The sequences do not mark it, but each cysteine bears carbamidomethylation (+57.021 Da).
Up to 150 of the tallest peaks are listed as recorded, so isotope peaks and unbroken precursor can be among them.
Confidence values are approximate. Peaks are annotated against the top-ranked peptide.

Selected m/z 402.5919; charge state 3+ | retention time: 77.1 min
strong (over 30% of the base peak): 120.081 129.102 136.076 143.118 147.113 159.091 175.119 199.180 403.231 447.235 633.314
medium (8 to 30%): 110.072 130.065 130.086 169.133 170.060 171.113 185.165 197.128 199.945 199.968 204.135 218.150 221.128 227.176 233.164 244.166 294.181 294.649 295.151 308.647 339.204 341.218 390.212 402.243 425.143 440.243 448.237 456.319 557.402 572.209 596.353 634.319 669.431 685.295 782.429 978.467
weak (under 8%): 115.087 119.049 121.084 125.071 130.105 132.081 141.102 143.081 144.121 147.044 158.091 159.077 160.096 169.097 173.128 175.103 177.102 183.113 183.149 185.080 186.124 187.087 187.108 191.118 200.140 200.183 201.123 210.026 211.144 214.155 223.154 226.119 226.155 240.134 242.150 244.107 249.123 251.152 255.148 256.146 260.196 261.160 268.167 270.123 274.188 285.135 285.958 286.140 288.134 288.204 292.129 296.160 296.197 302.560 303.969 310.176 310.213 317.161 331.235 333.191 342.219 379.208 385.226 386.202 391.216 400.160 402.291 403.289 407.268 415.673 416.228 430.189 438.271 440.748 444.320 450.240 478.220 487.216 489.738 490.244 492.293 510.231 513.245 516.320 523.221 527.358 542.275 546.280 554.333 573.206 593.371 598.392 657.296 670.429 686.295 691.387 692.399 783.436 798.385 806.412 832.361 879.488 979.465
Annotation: [(147.113, "y1"), (260.196, "y2"), (456.319, "y4"), (527.358, "y5"), (598.392, "y6"), (669.431, "y7"), (143.081, "b2"), (242.150, "b3"), (339.204, "b4"), (438.271, "b5"), (129.102, "y1-H2O"), (130.086, "y1-NH3"), (125.071, "b2-H2O"), (115.087, "a2"), (214.155, "a3"), (130.105, "y1-H2O iso1"), (670.429, "y7 iso1")]
Peptide call: AAVPVVAAAPVIK (90%)
Modified residues: none | Monoisotopic mass: 1204.7543 Da | Share of listed intensity explained: 13% | Bond coverage: 10 of 12 | Protein: Uncharacterized protein (GEV33_003131, A0A8J6HRX7)

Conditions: Source species: Tenebrio molitor. Conditions of this sample: material: ovary; time: 1 days post-eclosion. Proteolysis was carried out with trypsin. Acquisition: HCD on Q Exactive HF.